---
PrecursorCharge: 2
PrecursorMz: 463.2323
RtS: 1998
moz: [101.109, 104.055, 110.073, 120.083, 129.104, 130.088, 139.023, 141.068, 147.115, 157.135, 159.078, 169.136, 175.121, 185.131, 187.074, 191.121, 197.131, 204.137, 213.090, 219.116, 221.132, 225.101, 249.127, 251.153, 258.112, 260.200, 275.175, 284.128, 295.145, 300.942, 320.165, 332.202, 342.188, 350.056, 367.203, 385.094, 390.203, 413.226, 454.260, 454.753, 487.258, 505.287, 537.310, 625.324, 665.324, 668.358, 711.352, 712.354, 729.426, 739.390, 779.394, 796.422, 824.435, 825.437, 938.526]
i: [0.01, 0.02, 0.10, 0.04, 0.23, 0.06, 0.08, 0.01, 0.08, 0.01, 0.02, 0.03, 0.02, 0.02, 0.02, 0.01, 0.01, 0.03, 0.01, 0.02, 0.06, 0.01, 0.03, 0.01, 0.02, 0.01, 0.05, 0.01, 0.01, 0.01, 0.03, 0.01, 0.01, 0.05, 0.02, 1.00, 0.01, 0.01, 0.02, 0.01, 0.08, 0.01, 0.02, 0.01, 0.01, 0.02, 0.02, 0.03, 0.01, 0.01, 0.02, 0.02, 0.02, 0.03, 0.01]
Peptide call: ADAMAVYGK
Match probability: 90%
Mods: none; Intensity explained: 22%; Bonds covered: 6 of 8; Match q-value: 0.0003; Protein: Pyruvate:ferredoxin (Flavodoxin) oxidoreductase (nifJ, A0AAW8R9F2); Organism: Carnobacterium divergens; Neutral mass: 924.450 Da; Order taken from the database: A1-D2, A5-V6
Interpreted peaks: 101.109 Imm-K, 104.055 Imm-M, 129.104 y1-H2O+, 130.088 y1-NH3+, 147.115 y1+, 159.078 a2+, 187.074 b2+, 204.137 y2+, 258.112 b3+, 367.203 y3+, 537.310 y5+, 668.358 y6+, 739.390 y7+

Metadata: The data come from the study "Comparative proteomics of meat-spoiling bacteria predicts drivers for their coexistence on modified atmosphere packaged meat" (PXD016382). Conditions of this sample: material: bacterial cells; medium: meat simulation medium; time: exponential growth phase. Digestion of the proteins employed trypsin. Tandem mass spectra were obtained on Q Exactive HF-X by means of HCD fragmentation.